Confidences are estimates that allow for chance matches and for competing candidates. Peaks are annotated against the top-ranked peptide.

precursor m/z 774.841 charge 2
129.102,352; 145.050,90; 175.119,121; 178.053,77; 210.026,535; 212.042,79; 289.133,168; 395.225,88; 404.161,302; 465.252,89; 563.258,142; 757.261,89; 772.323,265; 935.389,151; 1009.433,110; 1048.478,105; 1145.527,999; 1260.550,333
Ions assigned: 175.12 is y1 +R | 772.32 is y6 | 935.39 is y7 +Y | 1048.48 is y8 +L | 1145.53 is y9 +P | 1260.55 is y10 +D | 289.13 is b2 +C[Carbamidomethyl]K | 404.16 is b3 +D
Possible peptides:
- C[Carbamidomethyl]KDPLYTDDEHR 0.99
Intensity explained: 60%; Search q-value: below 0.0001; From protein: Protein smoothened (smo, P91682); Taxon: Drosophila melanogaster

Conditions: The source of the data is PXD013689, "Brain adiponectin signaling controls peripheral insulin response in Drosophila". The sample derives from Drosophila melanogaster. Sample conditions: material: whole larvae lysate; extract: anti-Myc immunoprecipitation. The peptides come from proteins digested with trypsin. Measured on Q Exactive.